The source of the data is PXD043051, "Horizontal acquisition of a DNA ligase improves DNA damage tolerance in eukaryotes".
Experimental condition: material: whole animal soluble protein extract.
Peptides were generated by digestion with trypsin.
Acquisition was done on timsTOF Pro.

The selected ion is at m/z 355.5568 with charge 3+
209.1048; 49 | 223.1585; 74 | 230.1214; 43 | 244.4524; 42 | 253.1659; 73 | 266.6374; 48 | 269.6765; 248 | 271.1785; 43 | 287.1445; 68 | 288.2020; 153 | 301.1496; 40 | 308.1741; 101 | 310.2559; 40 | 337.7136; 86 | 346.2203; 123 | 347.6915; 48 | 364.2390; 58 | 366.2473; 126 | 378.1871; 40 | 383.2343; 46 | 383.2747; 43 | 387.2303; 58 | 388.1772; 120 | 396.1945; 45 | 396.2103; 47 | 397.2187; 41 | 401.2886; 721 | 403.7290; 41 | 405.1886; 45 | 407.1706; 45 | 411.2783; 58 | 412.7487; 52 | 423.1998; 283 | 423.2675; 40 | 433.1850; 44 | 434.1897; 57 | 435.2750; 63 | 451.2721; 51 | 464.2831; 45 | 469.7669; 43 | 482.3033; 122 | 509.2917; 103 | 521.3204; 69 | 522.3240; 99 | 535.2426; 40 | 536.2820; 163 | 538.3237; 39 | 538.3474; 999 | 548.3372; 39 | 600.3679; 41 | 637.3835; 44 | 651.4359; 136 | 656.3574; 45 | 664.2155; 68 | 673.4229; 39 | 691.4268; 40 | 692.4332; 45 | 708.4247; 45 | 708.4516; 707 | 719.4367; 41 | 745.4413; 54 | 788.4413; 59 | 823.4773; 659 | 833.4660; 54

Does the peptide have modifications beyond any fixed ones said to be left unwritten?
Nope.

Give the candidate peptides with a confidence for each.
KLDGLHIIR
Certainty: very high, 99%

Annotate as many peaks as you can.
y4^2 269.6765
y2-NH3 271.1785
y2 288.2020
int GLH 308.1741
y6-NH3^2 346.2203
y3-H2O 383.2747
y3 401.2886
y7-NH3^2 403.7290
int DGLH 423.1998
y4-NH3 521.3204
y4 538.3474
y5 651.4359
y6-NH3 691.4268
y6 708.4516
y7 823.4773

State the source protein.
Dynein axonemal light chain 1 (IZO911_LOCUS22286, A0A819L226, Adineta steineri), residues 181 to 189.

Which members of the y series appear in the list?
y2, y3, y4, y5, y6 and y7.

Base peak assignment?
The ion at m/z 538.3474 is y4, corresponding to the last 4 residues (HIIR), charge 1+.

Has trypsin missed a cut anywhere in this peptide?
The count is 1, after K1.